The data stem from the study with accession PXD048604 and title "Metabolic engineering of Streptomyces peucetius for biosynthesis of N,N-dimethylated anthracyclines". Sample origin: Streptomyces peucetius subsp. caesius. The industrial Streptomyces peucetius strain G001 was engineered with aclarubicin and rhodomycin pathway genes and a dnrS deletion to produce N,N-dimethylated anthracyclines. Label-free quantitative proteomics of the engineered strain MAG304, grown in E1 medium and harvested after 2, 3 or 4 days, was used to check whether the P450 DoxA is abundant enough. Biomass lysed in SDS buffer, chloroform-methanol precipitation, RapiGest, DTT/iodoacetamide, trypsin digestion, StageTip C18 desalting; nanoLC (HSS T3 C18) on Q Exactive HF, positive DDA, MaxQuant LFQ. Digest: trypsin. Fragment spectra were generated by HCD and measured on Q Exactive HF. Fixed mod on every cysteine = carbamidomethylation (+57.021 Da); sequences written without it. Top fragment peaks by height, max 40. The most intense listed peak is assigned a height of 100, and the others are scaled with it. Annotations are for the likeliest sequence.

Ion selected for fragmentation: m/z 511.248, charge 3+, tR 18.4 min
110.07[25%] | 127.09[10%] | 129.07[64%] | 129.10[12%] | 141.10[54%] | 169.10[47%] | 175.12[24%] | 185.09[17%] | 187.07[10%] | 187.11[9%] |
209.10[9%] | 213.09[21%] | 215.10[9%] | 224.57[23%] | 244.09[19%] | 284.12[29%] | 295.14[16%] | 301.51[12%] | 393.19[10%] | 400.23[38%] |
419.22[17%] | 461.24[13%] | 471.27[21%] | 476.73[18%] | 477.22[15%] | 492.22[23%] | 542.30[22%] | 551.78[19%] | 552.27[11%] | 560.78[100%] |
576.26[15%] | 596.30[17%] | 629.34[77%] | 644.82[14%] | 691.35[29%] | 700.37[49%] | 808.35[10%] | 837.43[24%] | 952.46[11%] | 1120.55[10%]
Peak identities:
175.12: y1
400.23: y4
471.27: y5
542.30: y6
629.34: y7
700.37: y8
837.43: y9
419.22: y9 2+
952.46: y10
476.73: y10 2+
1120.55: y12
560.78: y12 2+
596.30: y13 2+
644.82: y14 2+
129.07: b2
244.09: b3
551.78: y12-H2O 2+
552.27: y12-NH3 2+
141.10: int PA-CO
169.10: int PA
185.09: int DP-CO
187.07: int AD
209.10: int HA
213.09: int DP
284.12: int ADP
492.22: int PADHA
110.07: immonium H
Putative peptide: GADPAPADHASAAPAGR
Estimated probability: 0.99
Mods: none | Molecular formula: C63H98N22O23 | Explained intensity: 81% | Order taken from the database: G1-A2, P6-A7, P14-G16